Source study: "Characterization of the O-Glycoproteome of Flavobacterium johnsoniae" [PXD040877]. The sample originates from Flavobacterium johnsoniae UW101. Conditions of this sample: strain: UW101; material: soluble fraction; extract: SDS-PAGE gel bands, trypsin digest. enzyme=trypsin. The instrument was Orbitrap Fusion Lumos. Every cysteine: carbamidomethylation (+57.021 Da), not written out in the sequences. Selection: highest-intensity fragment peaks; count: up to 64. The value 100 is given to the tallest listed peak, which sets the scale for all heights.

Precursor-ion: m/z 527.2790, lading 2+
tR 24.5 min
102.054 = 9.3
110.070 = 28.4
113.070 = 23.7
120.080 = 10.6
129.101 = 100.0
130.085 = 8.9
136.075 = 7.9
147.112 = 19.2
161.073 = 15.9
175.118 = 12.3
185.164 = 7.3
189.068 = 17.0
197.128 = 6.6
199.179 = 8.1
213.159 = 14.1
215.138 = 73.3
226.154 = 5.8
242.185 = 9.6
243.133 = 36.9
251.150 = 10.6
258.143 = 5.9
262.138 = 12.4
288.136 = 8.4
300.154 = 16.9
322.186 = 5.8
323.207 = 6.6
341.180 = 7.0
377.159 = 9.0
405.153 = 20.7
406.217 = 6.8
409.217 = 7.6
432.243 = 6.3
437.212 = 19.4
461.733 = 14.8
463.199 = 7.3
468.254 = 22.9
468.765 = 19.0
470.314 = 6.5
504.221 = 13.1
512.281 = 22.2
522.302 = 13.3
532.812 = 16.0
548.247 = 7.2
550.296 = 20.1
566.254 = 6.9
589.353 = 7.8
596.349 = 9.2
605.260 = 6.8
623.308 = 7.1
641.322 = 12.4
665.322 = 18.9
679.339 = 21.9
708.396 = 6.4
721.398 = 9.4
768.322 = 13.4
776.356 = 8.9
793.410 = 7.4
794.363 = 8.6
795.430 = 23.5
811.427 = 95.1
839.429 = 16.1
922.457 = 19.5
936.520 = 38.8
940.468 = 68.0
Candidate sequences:
* IEGLEHIDK - 99%
Calculated monoisotopic mass: 1052.5502 Da
Mass error: -6.4 ppm
Share of listed intensity explained: 54%
Bonds covered: 8 of 8
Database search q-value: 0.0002
Taxon: Flavobacterium johnsoniae
Residues whose order the peaks leave open: none
Identified fragments:
- 147.112: y1
- 262.138: y2
- 512.281: y4
- 641.322: y5
- 811.427: y7
- 406.217: y7^2
- 940.468: y8
- 243.133: b2
- 300.154: b3
- 679.339: b6
- 129.101: y1-18
- 130.085: y1-17
- 623.308: y5-18
- 793.410: y7-18
- 922.457: y8-18
- 461.733: y8-18^2
- 215.138: a2
- 251.150: int HI
- 437.212: int GLEH
- 102.054: imm(E)
- 110.070: imm(H)